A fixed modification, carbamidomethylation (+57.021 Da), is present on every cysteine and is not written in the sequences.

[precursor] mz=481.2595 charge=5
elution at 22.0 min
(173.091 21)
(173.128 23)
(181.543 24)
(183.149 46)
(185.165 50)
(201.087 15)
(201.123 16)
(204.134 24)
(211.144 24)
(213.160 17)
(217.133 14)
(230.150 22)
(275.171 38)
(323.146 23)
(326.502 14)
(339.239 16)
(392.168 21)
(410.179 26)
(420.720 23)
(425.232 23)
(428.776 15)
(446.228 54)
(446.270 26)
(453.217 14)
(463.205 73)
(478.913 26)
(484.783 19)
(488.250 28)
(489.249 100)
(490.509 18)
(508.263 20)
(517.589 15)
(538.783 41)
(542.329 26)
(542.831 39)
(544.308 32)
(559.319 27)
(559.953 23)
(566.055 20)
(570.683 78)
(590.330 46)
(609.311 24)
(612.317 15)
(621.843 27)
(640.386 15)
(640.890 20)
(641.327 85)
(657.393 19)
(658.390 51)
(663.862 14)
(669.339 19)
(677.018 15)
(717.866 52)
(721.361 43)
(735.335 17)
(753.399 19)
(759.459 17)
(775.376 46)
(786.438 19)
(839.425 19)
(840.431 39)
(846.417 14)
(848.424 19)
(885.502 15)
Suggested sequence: AAKPLPFKDPNFVHSGHGGAVAGK (99%)
Explained intensity: 42%; Cleavages seen: 14 of 23; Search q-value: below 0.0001; Protein match: INO80 complex subunit C (INO80C, Q6PI98); Protein positions: 77-100; Taxon: Homo sapiens; Measured neutral mass: 2401.261 Da; Order not fixed by the main ion series: A1-L5, P6-F7, G16-H17, G18-A20, G23-K24
Peak annotations: 204.13: y2 | 275.17: y3 | 323.15: int. HGGA | 326.50: y11+++ | 339.24: int. KPL | 420.72: y10++ | 478.91: y15+++ | 484.78: b9++ | 488.25: int. PFKD | 489.25: y11++ | 538.78: y12++ | 559.32: y7 | 559.95: y17+++ | 590.33: b11++ | 612.32: y13++ | 641.33: y19+++ | 663.86: b12++ | 669.34: y14++ | 677.02: b20+++ | 717.87: y15++ | 753.40: y9 | 775.38: y16++ | 839.43: y17++ | 840.43: y10

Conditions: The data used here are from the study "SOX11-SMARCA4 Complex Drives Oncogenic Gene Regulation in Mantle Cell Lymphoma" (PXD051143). Sample origin: Homo sapiens. Recorded for this sample: strain: JVM2; material: nuclear protein extract; genotype: BioID2-SOX11 fusion; treatment: doxycycline 0.1 ug/mL and biotin 50 uM; time: 24 h; extract: streptavidin pull-down of biotinylated proteins. Digestion was done with trypsin. For these measurements the instrument was Orbitrap Fusion Lumos and fragmentation was done by HCD.